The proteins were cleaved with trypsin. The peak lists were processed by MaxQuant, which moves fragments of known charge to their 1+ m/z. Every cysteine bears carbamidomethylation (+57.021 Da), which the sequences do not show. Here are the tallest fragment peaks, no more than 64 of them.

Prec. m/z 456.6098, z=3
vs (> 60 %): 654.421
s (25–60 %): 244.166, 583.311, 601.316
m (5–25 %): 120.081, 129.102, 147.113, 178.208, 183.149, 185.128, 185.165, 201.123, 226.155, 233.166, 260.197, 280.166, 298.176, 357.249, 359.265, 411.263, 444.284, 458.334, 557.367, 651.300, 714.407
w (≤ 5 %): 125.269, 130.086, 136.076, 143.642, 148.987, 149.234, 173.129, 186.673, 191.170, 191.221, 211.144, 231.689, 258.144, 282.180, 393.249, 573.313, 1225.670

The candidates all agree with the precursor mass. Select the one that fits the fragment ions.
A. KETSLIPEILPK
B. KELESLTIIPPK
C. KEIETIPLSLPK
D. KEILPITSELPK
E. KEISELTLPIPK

KEIETIPLSLPK, listed as C. Count the b and y ions that match: 4 for A, 3 for B, 9 for C, 5 for D and 4 for E.

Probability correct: 99%
Fragment ions:
  654.421 y6
  583.311 b5-H2O
  244.166 y2
  601.316 b5
  147.113 y1
  129.102 y1-H2O
  298.176 int(PLS)
  557.367 y5
  444.284 y4
  714.407 b6
  280.166 int(PLS-H2O)
  201.123 int(LS)
  226.155 y2-H2O
  183.149 int(IP-CO)
  411.263 int(IPLS)
  357.249 y3
  130.086 y1-NH3
  258.144 b2
  173.129 int(LS-CO)
  211.144 int(IP)